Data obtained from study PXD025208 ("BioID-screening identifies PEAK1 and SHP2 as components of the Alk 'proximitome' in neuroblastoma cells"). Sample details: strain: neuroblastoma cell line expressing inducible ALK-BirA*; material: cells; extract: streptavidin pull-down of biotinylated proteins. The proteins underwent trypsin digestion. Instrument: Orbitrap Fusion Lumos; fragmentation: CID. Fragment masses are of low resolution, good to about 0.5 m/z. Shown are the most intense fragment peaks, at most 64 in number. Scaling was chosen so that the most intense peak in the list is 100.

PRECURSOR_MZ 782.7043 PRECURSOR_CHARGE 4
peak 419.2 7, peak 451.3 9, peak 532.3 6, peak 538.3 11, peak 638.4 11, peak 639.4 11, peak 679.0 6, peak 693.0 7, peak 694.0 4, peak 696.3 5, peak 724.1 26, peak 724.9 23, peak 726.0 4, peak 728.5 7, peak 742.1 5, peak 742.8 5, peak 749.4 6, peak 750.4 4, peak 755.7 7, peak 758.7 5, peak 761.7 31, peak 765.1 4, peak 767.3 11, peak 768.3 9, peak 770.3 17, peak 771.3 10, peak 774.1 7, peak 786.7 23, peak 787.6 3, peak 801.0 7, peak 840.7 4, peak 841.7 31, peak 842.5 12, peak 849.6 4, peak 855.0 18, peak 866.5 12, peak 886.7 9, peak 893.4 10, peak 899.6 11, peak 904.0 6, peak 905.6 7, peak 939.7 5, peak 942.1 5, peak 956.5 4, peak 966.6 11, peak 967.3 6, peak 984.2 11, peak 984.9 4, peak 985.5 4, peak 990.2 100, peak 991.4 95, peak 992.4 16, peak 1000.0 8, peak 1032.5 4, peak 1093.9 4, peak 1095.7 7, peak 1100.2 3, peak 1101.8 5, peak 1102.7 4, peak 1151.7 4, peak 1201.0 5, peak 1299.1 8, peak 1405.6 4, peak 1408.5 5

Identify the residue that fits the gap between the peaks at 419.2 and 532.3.
Here the gap is 113.1, a match for leucine or isoleucine (L/I) with its residue mass of 113.1.

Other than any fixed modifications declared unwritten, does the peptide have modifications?
Yes. Reportable: a TMTpro tag on the N-terminus, a TMTpro tag on K14 and a TMTpro tag on K19.

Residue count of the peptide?
Residue count: 19.

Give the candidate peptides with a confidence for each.
(tmtpro)-NLPVPVYLRPLDEK(tmtpro)DTSMK(tmtpro), probability 0.99

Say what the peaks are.
419.2 b1 | 451.3 y1 | 532.3 b2 | 679.0 b9^2 | 724.1 y7^2 | 728.5 b4 | 770.3 y4 | 771.3 y4+i | 841.7 b12^2 | 866.5 y17^3 | 886.7 y10^2 | 893.4 b18^3

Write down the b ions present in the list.
b1, b2, b4, b9, b12 and b18.